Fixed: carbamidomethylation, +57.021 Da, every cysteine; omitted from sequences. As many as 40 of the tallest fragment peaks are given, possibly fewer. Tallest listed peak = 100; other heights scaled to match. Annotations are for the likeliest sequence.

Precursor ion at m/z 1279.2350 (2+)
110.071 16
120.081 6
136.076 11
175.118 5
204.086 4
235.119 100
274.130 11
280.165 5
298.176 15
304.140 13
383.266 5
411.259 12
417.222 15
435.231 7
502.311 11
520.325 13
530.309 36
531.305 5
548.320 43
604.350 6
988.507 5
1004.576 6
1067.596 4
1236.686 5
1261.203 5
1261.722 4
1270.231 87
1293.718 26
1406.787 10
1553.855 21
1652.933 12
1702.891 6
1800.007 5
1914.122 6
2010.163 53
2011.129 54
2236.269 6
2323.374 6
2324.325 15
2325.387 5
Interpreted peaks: y1 +R = 175.118, y12 = 1236.686, y13 +G = 1293.718, y14 +I = 1406.787, y15 +F = 1553.855, y16 +V = 1652.933, y17 +F = 1800.007, y19 +PL = 2010.163, y21 +LI = 2236.269, y22 +S = 2323.374, b2 +HP = 235.119, b4 +SL = 435.231, b5 +I = 548.320, b9 = 1004.576, b3-18 = 304.140, b4-18 = 417.222, b5-18 = 530.309, a5 = 520.325, p-18^2+ = 1270.231, int(PSL-18) = 280.165, int(PSL) = 298.176, int(PSLI) = 411.259, int(PLFVF) = 604.350, immonium H = 110.071, immonium F = 120.081, immonium Y = 136.076
What it could be: {"HPSLIPLFVFIGTGATGATLYLLR": "90%"}
Mods: none
Elemental formula: C123H193N29O30
Intensity explained: 79%
From protein: Cytochrome c oxidase subunit NDUFA4 (NDUFA4, O00483)
Location: 12-35
Taxon: Homo sapiens

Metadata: The sample comes from Homo sapiens. The proteins were cleaved with trypsin. MS2 fragmentation method: HCD.